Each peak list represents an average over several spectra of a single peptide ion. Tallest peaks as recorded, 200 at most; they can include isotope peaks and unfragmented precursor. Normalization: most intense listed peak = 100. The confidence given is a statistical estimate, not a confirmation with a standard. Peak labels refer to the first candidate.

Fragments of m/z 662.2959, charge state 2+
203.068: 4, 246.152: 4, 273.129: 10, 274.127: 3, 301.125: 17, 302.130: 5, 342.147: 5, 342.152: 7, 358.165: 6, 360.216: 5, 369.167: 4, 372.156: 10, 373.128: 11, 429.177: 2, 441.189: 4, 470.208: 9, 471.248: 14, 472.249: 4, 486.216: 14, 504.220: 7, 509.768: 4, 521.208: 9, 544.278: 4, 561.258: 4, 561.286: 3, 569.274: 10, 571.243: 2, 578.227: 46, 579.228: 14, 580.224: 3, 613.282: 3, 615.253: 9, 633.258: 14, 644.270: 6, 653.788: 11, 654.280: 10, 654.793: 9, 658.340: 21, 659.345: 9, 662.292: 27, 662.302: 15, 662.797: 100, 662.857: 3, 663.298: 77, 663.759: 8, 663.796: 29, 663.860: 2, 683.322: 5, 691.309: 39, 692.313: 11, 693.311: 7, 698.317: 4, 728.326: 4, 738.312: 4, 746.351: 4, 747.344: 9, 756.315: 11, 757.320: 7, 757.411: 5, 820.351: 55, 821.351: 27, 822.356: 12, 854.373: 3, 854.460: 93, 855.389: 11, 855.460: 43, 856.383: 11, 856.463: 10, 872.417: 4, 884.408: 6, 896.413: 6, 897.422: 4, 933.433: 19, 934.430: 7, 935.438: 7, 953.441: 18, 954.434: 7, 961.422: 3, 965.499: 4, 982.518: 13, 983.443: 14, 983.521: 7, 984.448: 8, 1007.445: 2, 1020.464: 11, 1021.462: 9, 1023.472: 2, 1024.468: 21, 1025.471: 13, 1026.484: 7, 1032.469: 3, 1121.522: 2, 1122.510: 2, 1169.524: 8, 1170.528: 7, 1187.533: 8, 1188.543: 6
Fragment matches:
- 203.068: b2
- 246.152: y2
- 373.128: b4-H2O
- 486.216: b5-H2O
- 504.220: b5
- 521.208: y4
- 561.258: y10^2
- 578.227: y5
- 579.228: y5 iso1
- 580.224: y5 iso2
- 615.253: b6-H2O
- 633.258: b6
- 662.292: precursor^2
- 691.309: y6
- 692.313: y6 iso1
- 693.311: y6 iso2
- 728.326: b7-H2O
- 746.351: b7
- 820.351: y7
- 821.351: y7 iso1
- 822.356: y7 iso2
- 933.433: y8
- 934.430: y8 iso1
- 935.438: y8 iso2
- 1020.464: y9
- 1021.462: y9 iso1
- 1121.522: y10
- 1122.510: y10 iso1
Proposed peptides:
1) SDTSLELGC[Carbamidomethyl]DAR 99%
Formula: C51H86N16O23S
Intensity explained: 32%

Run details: This sample is of Zea mays origin. The fragmentation method was CID.